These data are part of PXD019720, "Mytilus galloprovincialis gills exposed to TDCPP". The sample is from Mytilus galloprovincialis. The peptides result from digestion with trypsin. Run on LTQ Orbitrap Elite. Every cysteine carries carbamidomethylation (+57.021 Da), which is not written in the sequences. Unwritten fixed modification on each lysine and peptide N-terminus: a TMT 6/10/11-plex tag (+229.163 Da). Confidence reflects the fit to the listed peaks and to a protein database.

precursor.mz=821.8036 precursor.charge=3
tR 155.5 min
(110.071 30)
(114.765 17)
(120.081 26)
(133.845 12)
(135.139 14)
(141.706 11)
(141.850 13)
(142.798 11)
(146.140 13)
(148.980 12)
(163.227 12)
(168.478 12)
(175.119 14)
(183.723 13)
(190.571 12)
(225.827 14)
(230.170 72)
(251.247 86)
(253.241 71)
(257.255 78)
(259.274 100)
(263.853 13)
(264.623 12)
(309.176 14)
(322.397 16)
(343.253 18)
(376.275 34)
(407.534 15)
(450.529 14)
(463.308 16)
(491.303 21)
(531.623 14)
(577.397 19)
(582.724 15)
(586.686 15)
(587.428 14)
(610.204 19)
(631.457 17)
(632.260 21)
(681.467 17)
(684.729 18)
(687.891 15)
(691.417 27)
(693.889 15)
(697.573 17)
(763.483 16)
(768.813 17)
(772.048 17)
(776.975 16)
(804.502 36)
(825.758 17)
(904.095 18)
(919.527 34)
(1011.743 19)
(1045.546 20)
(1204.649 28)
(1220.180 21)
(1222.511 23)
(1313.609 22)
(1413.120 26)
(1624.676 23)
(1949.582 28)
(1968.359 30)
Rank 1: KPDFEEVQLDITVDK - 90%
Mods: only the fixed ones | Molecular formula: C103[13C]12H186N21[15N]3O34 | Calculated monoisotopic mass: 2462.3877 Da | Mass error: +0.5 ppm | Matched intensity: 20% | Bonds covered: 7 of 14 | Protein: Titin (MGAL_10B013764, A0A8B6D7X2) | Taxon: Mytilus galloprovincialis | Observed mass: 2462.389 Da
Assigned peaks: {"imm F": 120.081, "whole tag": 230.170, "y1": 376.275, "y2": 491.303, "b1": 587.428, "y4": 691.417, "y5": 804.502, "y6": 919.527, "b6": 1204.649}